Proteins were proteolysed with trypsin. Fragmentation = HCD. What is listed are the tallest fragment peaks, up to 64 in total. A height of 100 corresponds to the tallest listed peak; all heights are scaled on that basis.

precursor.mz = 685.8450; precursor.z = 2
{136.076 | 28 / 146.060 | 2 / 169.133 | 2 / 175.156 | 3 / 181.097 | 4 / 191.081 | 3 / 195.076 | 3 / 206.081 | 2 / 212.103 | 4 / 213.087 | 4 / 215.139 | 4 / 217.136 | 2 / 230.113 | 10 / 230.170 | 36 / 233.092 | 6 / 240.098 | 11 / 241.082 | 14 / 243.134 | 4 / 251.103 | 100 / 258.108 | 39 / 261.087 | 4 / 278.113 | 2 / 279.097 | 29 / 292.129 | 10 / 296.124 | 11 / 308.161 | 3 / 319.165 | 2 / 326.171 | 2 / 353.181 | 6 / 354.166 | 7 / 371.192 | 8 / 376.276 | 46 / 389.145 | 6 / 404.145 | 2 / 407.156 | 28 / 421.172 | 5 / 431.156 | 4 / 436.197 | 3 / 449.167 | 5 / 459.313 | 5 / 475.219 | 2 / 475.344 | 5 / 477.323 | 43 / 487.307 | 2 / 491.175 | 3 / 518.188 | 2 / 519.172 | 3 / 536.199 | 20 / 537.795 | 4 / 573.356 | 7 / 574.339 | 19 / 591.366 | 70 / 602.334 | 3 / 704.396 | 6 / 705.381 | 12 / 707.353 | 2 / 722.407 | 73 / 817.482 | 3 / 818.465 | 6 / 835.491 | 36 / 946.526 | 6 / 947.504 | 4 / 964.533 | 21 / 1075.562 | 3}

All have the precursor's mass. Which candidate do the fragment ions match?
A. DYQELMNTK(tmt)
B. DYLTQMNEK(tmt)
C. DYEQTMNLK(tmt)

A, sequence DYQELMNTK(tmt). The number of matched b and y ions is 9 for A, 2 for B and 4 for C.

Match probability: 0.99
Peak annotations:
  136.076 imm(Y)
  215.139 internal EL-28
  230.113 internal QE-28
  230.170 tag ion
  240.098 internal QE-18
  243.134 internal EL
  251.103 a2
  258.108 internal QE
  261.087 b2-18
  279.097 b2
  292.129 internal YQ
  353.181 internal QEL-18
  371.192 internal QEL
  376.276 y1
  389.145 b3-18
  407.156 b3
  421.172 internal YQE
  459.313 y2-18
  477.323 y2
  518.188 b4-18
  519.172 b4-17
  536.199 b4
  537.795 y7-18^2
  573.356 y3-18
  574.339 y3-17
  591.366 y3
  704.396 y4-18
  705.381 y4-17
  722.407 y4
  817.482 y5-18
  818.465 y5-17
  835.491 y5
  946.526 y6-18
  947.504 y6-17
  964.533 y6
  1075.562 y7-17